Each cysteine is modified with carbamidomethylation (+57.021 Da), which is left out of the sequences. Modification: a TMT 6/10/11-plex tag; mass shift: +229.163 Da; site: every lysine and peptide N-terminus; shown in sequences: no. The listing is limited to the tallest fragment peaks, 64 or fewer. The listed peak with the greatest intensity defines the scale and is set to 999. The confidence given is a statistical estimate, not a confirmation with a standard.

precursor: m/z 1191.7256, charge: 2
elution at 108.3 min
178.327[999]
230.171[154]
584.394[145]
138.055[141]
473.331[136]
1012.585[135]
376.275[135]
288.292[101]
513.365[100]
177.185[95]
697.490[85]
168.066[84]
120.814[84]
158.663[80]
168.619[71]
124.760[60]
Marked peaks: whole tag at 230.171, y1 at 376.275, b3 at 513.365, b4 at 584.394, b8 at 1012.585
Potential peptides:
#1 GLLALEGELTPILVQMVK (90%)
Mods: only the fixed ones
Theoretical neutral mass: 2381.4373 Da
Precursor mass error: -0.3 ppm
Share of listed intensity explained: 26%
Observed mass: 2381.437 Da
Order taken from the database: G1-L3, L5-E8, L9-V17

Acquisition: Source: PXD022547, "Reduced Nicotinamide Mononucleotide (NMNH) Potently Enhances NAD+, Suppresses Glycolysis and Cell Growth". Sample origin: Homo sapiens. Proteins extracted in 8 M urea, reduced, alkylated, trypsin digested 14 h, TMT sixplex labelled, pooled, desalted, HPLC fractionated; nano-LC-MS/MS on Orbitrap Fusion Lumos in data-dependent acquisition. Sample conditions: material: cultured cells. The proteins were cleaved with trypsin. Fragmentation was carried out by HCD, with Orbitrap Fusion Lumos as the instrument.